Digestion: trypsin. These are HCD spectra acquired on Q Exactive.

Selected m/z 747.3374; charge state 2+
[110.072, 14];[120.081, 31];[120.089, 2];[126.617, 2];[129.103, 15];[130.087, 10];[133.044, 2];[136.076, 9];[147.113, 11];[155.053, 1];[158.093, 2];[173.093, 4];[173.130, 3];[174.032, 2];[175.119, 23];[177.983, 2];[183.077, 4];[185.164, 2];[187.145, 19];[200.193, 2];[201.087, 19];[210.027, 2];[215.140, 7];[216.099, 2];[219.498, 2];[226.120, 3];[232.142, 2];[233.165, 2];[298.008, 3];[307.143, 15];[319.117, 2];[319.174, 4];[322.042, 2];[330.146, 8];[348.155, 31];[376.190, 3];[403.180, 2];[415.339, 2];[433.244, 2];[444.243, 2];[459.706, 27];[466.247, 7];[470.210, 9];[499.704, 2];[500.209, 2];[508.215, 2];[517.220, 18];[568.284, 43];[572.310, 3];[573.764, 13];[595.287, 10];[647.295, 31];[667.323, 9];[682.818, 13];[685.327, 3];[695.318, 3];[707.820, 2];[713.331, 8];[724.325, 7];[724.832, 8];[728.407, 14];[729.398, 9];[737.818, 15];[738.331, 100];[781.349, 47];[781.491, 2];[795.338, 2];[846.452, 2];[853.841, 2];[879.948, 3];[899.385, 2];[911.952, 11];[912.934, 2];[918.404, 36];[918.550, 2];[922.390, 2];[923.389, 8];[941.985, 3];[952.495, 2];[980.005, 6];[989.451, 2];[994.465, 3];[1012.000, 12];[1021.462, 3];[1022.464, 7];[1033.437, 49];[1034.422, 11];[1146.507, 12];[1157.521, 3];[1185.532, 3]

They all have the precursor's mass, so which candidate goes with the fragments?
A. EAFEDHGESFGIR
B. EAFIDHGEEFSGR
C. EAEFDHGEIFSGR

B, namely EAFIDHGEEFSGR. Matched b and y ion counts: 7 for A, 19 for B and 7 for C.

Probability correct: 0.99
Peaks accounted for:
738.331	precursor-H2O++
1033.437	y9
781.349	y7
918.404	y8
120.081	immonium F
647.295	y11++
348.155	b3
459.706	y8++
175.119	y1
201.087	b2
517.220	y9++
110.072	immonium H
682.818	y12++
573.764	y10++
1146.507	y10
595.287	y5
330.146	b3-H2O
713.331	b6
724.325	y6
466.247	y4
183.077	b2-H2O
173.093	a2
319.174	y3
685.327	a6
695.318	b6-H2O
158.093	y1-NH3
232.142	y2
899.385	b8
508.215	y9-H2O++